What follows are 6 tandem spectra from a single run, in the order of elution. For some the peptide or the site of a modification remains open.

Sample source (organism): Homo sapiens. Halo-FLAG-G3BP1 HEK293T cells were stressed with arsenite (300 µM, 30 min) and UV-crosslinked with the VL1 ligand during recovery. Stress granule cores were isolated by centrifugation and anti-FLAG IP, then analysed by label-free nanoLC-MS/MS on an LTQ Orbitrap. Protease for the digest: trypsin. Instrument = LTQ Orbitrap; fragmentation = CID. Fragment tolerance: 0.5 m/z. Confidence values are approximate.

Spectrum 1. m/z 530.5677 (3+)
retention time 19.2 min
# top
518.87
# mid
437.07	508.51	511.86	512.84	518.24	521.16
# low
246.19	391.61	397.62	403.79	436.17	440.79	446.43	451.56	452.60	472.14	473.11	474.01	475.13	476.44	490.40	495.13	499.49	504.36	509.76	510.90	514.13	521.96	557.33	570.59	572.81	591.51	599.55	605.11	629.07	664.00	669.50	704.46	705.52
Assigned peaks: none
Candidate: no reliable match

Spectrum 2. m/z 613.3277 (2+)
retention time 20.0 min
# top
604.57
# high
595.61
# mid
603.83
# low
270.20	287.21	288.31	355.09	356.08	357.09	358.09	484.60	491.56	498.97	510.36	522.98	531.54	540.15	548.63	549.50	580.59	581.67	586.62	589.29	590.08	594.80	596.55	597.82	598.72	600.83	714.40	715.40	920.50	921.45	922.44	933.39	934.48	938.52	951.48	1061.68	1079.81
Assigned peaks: none
Candidate: not identified

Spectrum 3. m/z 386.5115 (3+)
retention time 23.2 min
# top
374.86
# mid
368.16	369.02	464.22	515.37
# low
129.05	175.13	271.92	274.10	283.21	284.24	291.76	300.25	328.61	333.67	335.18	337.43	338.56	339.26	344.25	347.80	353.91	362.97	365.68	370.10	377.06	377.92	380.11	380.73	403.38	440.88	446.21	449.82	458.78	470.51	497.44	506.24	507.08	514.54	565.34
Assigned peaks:
175.13  y1+ +R
335.18  y2+ +C[+57.0215]
464.22  y3+ +E
515.37  y8++
565.34  b5+
Candidate: KLLEGEEC[+57.0215]R and an aluminium ion in place of three protons (+23.958 Da), position not fixed by the fragments (prob. 90%)

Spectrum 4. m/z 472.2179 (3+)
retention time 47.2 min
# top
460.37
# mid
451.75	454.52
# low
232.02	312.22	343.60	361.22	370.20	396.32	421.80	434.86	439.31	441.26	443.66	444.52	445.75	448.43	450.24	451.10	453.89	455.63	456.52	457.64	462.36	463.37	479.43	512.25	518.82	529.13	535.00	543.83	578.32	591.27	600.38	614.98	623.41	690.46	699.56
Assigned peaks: none
Candidate: not identified

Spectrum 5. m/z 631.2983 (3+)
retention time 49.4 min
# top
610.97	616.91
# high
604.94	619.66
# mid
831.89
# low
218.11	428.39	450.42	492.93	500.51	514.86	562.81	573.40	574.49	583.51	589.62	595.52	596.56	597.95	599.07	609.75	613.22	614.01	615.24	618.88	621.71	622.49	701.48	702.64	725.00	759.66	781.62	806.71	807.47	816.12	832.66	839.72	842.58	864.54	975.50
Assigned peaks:
218.11  y2+ +AK
701.48  y6+
781.62  b12++
Candidate: TLNDM[+15.9949]RQEYEQLIAK with an aluminium ion in place of three protons (+23.958 Da) (unlocalised) (prob. 40%)

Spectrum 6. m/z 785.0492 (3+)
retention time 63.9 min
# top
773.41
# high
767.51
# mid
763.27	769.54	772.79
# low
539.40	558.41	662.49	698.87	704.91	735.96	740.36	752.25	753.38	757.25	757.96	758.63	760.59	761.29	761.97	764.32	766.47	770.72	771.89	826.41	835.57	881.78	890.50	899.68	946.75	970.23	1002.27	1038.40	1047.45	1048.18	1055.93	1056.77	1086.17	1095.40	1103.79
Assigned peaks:
558.41  y10++
835.57  y15++
769.54  y7-H2O+
763.27  y14-NH3++
770.72  y7-H2O+ 13C
Candidate: QISNLQQSISDAEQRGENALK, carrying an aluminium ion in place of three protons (+23.958 Da) at an undetermined site (prob. 40%)